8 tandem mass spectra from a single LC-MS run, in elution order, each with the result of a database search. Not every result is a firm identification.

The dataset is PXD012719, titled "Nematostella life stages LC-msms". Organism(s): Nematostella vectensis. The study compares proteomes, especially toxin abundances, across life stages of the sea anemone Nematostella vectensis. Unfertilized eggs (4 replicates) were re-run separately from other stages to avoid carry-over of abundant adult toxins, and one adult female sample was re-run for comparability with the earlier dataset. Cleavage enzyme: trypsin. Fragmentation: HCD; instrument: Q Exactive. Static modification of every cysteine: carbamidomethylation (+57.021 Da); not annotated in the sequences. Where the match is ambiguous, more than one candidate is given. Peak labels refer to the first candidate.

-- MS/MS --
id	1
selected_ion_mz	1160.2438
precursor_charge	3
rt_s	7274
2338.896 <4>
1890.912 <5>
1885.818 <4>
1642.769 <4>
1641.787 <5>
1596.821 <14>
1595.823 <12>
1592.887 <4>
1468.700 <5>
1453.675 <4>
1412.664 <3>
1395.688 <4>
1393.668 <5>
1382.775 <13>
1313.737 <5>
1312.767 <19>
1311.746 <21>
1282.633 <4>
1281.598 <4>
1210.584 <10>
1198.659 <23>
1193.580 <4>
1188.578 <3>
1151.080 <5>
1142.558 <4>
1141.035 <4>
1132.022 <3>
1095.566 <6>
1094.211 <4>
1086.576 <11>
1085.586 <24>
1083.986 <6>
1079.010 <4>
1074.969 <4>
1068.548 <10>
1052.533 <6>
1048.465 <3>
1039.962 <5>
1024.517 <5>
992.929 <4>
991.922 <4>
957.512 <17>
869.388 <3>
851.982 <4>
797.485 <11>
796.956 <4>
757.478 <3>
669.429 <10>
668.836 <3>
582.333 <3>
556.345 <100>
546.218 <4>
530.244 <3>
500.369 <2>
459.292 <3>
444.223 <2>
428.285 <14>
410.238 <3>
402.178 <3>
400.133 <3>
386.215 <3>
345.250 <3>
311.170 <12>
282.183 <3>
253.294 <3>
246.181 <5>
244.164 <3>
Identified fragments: y2 +VK at 246.18 | y3 +V at 345.25 | y4 +N at 459.29 | y5 +P at 556.35 | y6 +I at 669.43 | y7 +Q at 797.49 | y8 +C at 957.51 | y9 +Q at 1085.59 | y10 +L at 1198.66 | y11 +L at 1311.75 | y12 +A at 1382.78 | y14^2 +PL at 796.96 | b3 +QTR at 386.22 | b5 +PV at 582.33 | b10 at 1024.52 | b11 +A at 1095.57 | b12 +D at 1210.58 | b13 +A at 1281.60 | b14 +M at 1412.66 | b19 at 1885.82 | b20^2 +P at 991.92 | b21^2 +L at 1048.47 | b22^2 +A at 1083.99 | y9-NH3 at 1068.55 | b21-NH3^2 at 1039.96 | b22-H2O^2 at 1074.97 | b23-NH3^2 at 1132.02 | b24-NH3^2 at 1188.58 | int. PLA at 282.18 | int. PNV at 311.17 | int. LQC at 402.18 | int. PNVV at 410.24
Best hit: QTRPVAGQADADAMDEDGGPLALLQCQIPNVVK isolated at M+1
Posterior probability: 98%
Other candidates: none
Mods: only the fixed ones
Backbone bonds with an ion: 20 of 32
Organism: Nematostella vectensis
Neutral mass: 3477.710 Da (M+1 peak)

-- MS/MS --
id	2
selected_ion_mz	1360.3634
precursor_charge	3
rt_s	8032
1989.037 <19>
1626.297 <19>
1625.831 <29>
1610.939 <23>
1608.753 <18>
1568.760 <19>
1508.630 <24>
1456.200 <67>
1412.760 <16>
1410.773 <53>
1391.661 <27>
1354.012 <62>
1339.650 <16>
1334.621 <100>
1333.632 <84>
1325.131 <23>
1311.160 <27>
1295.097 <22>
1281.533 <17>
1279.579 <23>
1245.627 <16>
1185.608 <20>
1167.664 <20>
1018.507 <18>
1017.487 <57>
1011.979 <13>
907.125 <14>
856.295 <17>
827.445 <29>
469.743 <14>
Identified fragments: y8 at 1017.49 | y10 +FD at 1279.58 | y12 +ND at 1508.63 | y22^2 at 1333.63 | y26^2 at 1568.76 | b8 at 827.45 | b11 +LNL at 1167.66 | b13 +KD at 1410.77 | y22-NH3^2 at 1325.13
Best hit: ISALEEALLNLKDPQHQIVQDVLNDFDKQCSPNQR isolated at M+3
Posterior probability: 60%
Other candidates: none
Neutral mass: 4078.068 Da (M+3 peak)

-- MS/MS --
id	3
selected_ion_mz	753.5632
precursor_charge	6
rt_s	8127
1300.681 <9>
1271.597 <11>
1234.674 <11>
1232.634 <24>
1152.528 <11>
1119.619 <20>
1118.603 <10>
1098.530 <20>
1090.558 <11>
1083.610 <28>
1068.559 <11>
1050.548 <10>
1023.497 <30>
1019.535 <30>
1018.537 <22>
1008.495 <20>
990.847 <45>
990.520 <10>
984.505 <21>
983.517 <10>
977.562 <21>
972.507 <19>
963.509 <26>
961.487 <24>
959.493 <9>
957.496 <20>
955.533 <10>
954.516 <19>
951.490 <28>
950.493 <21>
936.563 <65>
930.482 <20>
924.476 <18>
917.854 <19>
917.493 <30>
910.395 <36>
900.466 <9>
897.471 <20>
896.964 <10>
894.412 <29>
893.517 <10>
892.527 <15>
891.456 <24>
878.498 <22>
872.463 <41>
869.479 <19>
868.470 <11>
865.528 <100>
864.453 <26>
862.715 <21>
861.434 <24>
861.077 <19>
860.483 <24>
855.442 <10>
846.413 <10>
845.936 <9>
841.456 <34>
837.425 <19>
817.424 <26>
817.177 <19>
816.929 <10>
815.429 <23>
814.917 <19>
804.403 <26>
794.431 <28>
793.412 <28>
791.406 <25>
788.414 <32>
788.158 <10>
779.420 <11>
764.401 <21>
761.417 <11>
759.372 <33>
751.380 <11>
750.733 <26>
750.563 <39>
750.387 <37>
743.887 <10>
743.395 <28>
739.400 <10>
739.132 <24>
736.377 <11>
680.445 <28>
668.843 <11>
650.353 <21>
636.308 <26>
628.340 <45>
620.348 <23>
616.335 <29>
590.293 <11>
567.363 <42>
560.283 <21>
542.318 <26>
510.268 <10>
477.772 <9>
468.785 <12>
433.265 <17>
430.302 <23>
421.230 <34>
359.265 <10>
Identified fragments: y3 +IVK at 359.27 | y4 +A at 430.30 | y5 +H at 567.36 | y6 +I at 680.45 | y8 +GQ at 865.53 | y8^2 at 433.27 | y9 +A at 936.56 | y9^2 at 468.79 | y10^2 +F at 542.32 | y12^2 +SE at 650.35 | y14^2 +PM at 764.40 | y15^2 +T at 814.92 | y16^2 +V at 864.45 | y18^2 +H[Oxidation]V at 990.52 | y20^2 +EA at 1090.56 | y27^3 at 984.51 | b15^2 at 897.47 | b21^2 at 1232.63 | y16-H2O^2 at 855.44 | b7-NH3 at 759.37 | b8-NH3 at 872.46 | b9-H2O at 1018.54 | b9-NH3 at 1019.54 | b9-NH3^2 at 510.27 | b10-NH3 at 1118.60 | b11-H2O^2 at 616.34 | parent-NH3^6 at 750.39
Best hit: QAGSIRYIFVNWKMVEVLAEEAH[Oxidation]VVTPMSEFAGQIHAIVK isolated at M+2
Posterior probability: 55%
Other candidates: QAGSIRYIFVNWKM[Oxidation]VEVLAEEAHVVTPMSEFAGQIHAIVK isolated at M+2 (prob. 30%)
Organism: Nematostella vectensis
Neutral mass: 4515.336 Da (M+2 peak)

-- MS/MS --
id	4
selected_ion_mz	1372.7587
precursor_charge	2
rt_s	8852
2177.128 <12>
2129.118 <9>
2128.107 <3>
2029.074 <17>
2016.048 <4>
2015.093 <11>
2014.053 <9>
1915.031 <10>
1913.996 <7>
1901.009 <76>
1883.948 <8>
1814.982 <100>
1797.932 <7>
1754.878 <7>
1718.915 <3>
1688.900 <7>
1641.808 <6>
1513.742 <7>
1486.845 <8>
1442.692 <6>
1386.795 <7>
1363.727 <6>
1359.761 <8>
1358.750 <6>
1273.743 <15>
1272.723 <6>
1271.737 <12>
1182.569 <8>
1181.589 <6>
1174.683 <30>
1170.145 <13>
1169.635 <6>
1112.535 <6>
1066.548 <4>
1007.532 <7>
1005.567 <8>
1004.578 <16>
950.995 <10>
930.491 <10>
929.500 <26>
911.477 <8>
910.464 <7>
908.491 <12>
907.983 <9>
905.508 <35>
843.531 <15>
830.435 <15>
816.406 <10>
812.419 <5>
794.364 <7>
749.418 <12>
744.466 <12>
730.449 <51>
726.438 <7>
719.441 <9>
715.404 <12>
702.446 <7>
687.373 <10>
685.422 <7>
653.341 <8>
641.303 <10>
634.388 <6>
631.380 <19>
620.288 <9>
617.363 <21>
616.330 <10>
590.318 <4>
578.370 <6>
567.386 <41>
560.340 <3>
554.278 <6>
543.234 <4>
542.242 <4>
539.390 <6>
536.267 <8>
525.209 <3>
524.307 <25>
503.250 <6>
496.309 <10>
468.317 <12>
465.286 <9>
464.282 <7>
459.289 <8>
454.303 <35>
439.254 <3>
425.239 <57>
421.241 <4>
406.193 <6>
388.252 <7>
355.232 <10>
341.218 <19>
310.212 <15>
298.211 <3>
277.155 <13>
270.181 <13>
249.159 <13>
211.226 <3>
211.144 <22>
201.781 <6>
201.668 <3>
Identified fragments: y3 +QIK at 388.25 | y4 +A at 459.29 | y6 +FL at 719.44 | y10 at 1174.68 | y11 +P at 1271.74 | y12 +S at 1358.75 | y13 +K at 1486.85 | y15 +SD at 1688.90 | y17 +PD at 1901.01 | y17^2 at 951.00 | y18 +I at 2014.05 | y18^2 at 1007.53 | y19 +Y at 2177.13 | b3 +AVV at 270.18 | b4 +A at 341.22 | b5 +L at 454.30 | b6 +L at 567.39 | b7 +Y at 730.45 | b8 +I at 843.53 | y8-H2O at 930.49 | y17-NH3 at 1883.95 | b22-H2O^2 at 1169.64 | b22-NH3^2 at 1170.15 | a6 at 539.39 | a7 at 702.45 | parent-NH3^2 at 1363.73 | int. ALL at 298.21 | int. PDSDK at 543.23 | y12+i at 1359.76
Best hit: AVVALLYIPDSDKSPLLNDFLAQIK isolated at M+1
Posterior probability: 80%
Other candidates: none
Neutral mass: 2743.503 Da (M+1 peak)

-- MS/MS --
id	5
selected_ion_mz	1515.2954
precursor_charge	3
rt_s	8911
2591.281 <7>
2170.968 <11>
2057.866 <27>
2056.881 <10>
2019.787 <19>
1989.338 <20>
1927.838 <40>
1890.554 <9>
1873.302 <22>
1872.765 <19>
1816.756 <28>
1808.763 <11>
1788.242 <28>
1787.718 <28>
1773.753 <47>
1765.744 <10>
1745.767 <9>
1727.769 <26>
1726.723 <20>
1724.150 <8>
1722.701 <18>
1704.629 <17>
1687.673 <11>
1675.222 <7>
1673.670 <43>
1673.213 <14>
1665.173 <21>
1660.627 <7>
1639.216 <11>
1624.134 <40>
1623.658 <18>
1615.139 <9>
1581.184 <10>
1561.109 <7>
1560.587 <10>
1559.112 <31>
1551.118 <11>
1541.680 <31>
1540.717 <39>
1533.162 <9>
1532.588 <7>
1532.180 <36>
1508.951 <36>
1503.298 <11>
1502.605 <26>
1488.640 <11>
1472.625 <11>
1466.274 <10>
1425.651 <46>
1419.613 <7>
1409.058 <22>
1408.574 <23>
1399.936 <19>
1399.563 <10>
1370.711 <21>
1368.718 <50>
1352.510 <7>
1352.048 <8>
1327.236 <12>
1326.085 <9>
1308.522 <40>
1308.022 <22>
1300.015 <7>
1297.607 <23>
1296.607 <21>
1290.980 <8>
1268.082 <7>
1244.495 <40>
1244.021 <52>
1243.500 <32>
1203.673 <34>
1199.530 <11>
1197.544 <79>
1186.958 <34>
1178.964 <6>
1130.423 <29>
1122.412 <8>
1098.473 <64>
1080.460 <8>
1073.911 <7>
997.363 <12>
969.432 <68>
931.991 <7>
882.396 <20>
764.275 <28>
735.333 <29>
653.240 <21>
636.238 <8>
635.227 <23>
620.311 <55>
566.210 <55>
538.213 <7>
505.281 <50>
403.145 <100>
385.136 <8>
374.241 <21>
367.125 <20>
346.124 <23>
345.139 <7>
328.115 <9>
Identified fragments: y3 +NLK at 374.24 | y4 +M at 505.28 | y5 +D at 620.31 | y6 +D at 735.33 | y7 +F at 882.40 | y8 +S at 969.43 | y9 +E at 1098.47 | y10 +V at 1197.54 | y11 +V at 1296.61 | y12 +E at 1425.65 | y16 at 1927.84 | y17 +E at 2056.88 | y20^2 +DLI at 1199.53 | y21^2 +H at 1268.08 | y24^2 +GMD at 1419.61 | y27^2 +VSH at 1581.18 | y32^2 at 1816.76 | b20^2 at 1073.91 | b23^2 +DLI at 1244.50 | b25^2 +ES at 1352.51 | b27^2 +NW at 1502.61 | b32^2 at 1788.24 | y9-H2O at 1080.46 | b21-H2O^2 at 1122.41 | b22-H2O^2 at 1178.96 | b24-H2O^2 at 1300.02 | b28-H2O^2 at 1551.12 | b30-H2O^2 at 1665.17 | int. PDD at 328.12 | int. SEQ at 345.14 | int. GPDD at 385.14 | y11+i at 1297.61
Best hit: SSE[Carboxy]GYSEQSGPDDVSHGMDHDLIESNWDEVVESFDDMNLK
Posterior probability: 20%
Other candidates: SSEGYSE[Carboxy]QSGPDDVSHGMDHDLIESNWDEVVESFDDMNLK (prob. 20%)
Neutral mass: 4542.864 Da

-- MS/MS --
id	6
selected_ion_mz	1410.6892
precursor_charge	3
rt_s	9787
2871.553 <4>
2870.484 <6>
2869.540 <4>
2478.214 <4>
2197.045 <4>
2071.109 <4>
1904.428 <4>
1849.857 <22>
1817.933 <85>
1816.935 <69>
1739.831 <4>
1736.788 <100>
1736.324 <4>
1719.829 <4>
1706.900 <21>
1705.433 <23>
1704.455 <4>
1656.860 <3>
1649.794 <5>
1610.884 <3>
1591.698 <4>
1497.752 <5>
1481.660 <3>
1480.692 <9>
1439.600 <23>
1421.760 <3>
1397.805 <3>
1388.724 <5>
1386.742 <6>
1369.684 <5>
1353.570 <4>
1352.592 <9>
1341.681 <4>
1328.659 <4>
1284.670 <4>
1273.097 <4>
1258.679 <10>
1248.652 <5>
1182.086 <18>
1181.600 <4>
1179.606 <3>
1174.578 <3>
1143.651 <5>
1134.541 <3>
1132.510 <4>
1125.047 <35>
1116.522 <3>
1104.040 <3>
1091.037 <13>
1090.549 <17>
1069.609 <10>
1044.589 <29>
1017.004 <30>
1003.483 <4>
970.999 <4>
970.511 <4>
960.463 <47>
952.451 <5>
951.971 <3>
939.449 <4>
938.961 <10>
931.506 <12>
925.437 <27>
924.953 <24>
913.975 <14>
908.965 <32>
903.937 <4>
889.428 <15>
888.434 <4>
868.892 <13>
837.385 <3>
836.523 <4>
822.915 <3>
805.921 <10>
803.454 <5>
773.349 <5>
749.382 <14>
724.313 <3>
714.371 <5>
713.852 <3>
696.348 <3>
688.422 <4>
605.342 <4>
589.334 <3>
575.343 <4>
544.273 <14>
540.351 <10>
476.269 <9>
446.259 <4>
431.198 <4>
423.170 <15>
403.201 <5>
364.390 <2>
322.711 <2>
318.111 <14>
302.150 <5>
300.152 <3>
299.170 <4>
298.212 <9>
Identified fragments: no ion series assigned
Best hit: no confident match
Neutral mass: 4229.046 Da

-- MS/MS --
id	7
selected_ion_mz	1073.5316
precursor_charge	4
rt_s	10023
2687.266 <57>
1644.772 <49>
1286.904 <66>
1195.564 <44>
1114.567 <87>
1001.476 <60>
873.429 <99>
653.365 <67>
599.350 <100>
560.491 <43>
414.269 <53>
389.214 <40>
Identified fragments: y3 +DVR at 389.21 | y5 +PI at 599.35 | y7 +NC at 873.43 | y8 +Q at 1001.48 | y9 +I at 1114.57 | b14-H2O at 1644.77
Best hit: FLGPEIFFHPEFSNPDFTTPLSEVVDNVIQNCPIDVR isolated at M+1
Posterior probability: 55%
Other candidates: none
Neutral mass: 4290.097 Da (M+1 peak)

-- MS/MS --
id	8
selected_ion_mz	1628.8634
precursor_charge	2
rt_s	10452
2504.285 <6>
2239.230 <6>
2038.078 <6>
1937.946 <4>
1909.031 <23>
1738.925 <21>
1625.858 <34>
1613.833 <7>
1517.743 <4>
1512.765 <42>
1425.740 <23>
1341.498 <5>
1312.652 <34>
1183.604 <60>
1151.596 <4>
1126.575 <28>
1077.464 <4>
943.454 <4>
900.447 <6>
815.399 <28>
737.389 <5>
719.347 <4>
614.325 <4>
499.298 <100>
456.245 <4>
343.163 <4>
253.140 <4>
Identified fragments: y4 at 499.30 | y5 +D at 614.33 | y7 +NS at 815.40 | y10 +PTI at 1126.58 | y11 +G at 1183.60 | y12 +E at 1312.65 | y13 +L at 1425.74 | y14 +S at 1512.77 | y15 +L at 1625.86 | y16 +I at 1738.93 | y18 +GL at 1909.03 | y19 +E at 2038.08 | b3 +LDN at 343.16 | b4 +L at 456.25 | b7-NH3 at 737.39 | b8-NH3 at 900.45 | b15-NH3 at 1613.83
Best hit: LDNLLNAYTSLEGLILSLEGPTINSDPNIR isolated at M+1
Posterior probability: 85%
Other candidates: none
Mods: none
Backbone bonds with an ion: 14 of 29
Organism: Nematostella vectensis
Neutral mass: 3255.712 Da (M+1 peak)